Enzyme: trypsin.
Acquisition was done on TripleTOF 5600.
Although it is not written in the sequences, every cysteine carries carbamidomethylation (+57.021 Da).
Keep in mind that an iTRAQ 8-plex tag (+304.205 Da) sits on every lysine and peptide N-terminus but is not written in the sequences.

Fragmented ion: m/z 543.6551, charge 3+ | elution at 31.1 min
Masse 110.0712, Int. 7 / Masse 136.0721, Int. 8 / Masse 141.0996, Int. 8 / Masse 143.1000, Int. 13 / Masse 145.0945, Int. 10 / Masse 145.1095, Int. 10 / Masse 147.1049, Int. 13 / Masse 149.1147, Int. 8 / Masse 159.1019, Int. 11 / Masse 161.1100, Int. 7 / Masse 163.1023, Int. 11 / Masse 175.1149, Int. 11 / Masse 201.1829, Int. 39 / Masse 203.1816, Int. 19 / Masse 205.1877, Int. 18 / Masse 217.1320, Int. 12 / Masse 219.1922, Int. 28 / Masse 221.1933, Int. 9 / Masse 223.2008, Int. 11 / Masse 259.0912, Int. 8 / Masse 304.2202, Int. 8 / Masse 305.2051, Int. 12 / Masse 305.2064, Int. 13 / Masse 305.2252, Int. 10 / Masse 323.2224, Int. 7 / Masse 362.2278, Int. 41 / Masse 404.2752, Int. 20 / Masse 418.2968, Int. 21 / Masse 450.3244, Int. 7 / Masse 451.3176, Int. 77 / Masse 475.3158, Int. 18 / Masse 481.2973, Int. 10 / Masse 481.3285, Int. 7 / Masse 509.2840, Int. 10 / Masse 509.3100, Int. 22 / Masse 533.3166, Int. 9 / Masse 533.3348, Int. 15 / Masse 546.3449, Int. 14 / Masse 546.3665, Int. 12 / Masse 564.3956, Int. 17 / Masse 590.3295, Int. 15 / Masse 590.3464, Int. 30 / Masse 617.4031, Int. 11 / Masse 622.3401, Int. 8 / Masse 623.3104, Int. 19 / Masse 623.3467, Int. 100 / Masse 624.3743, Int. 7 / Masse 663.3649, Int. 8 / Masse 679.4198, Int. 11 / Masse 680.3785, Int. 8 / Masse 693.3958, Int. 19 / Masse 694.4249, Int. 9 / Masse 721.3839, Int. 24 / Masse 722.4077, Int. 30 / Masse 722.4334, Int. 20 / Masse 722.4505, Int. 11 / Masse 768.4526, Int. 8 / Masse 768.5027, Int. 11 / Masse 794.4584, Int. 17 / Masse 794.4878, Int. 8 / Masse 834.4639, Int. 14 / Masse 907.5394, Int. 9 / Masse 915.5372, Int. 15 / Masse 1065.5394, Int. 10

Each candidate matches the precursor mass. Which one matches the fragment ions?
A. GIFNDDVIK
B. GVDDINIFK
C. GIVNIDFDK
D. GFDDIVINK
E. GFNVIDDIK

Option: E; peptide: GFNVIDDIK. Matches among the b and y ions: 5 for A, 2 for B, 3 for C, 3 for D and 10 for E.

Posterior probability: 0.99
Peak annotations:
* 362.2278 = b1
* 451.3176 = y1
* 509.3100 = b2
* 564.3956 = y2
* 623.3467 = b3
* 679.4198 = y3
* 722.4077 = b4
* 794.4584 = y4
* 907.5394 = y5
* 1065.5394 = b7